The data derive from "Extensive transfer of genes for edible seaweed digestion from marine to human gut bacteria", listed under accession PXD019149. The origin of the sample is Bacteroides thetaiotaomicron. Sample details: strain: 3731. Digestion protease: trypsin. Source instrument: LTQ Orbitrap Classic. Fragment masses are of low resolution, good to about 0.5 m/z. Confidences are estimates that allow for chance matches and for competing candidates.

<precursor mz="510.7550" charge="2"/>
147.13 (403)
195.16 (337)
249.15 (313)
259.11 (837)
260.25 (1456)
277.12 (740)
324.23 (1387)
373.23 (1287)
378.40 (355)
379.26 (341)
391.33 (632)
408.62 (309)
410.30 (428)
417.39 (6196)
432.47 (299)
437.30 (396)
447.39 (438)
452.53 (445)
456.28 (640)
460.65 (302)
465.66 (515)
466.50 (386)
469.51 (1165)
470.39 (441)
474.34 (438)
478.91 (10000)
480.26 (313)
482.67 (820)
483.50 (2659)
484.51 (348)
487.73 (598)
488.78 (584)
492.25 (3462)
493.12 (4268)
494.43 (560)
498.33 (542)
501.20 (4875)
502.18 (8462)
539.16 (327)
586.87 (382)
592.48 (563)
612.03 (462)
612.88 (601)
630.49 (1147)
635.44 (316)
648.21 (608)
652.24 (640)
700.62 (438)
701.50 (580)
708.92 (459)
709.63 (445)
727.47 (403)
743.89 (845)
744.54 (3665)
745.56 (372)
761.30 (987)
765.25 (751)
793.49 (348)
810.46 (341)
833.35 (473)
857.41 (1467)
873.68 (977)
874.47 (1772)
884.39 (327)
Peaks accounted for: 147.13 [y1] | 249.15 [a2] | 259.11 [b2-H2O] | 260.25 [y2] | 277.12 [b2] | 373.23 [y3 or b3-H2O] | 391.33 [b3] | 630.49 [y5] | 648.21 [b5] | 727.47 [y6-NH3] | 744.54 [y6] | 745.56 [y6 isotope] | 761.30 [b6] | 857.41 [b7-NH3] | 873.68 [y7] | 874.47 [b7]
Leading candidate: M(+15.99)ENQELIK
Assignment confidence: 0.75
Could also be: M(+15.99)ENQEIIK (prob. 0.25)
Precursor neutral mass: 1019.495 Da